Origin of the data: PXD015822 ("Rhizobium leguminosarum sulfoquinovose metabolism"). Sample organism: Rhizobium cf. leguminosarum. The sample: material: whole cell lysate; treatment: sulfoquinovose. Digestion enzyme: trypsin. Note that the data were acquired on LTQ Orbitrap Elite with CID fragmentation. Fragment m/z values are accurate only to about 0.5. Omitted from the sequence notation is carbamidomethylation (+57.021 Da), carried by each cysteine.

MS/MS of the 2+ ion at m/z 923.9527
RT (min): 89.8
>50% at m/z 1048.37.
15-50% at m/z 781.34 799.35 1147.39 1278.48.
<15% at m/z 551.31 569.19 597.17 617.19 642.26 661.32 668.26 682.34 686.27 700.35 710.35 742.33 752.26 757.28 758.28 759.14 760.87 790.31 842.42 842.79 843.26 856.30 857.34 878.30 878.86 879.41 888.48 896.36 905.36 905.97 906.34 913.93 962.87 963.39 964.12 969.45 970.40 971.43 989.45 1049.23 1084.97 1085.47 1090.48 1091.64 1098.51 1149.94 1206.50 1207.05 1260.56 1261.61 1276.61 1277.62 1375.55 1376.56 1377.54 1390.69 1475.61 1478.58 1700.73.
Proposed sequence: ALIASIMVPCEEEAWK [fairly confident]
Chemical formula: C82H131N19O25S2
Explained intensity: 47%
Backbone bonds with an ion: 7 of 15
Annotated peaks:
b6-H2O 551.31
b6 569.19
b7-H2O 682.34
b7 700.35
b8-H2O 781.34
b8 799.35
y15^2+ 888.48
b9 896.36
y8 1048.37
y8 isotope 1049.23
y9 1147.39
y10-H2O 1260.56
y10 1278.48
y12 1478.58
b15 1700.73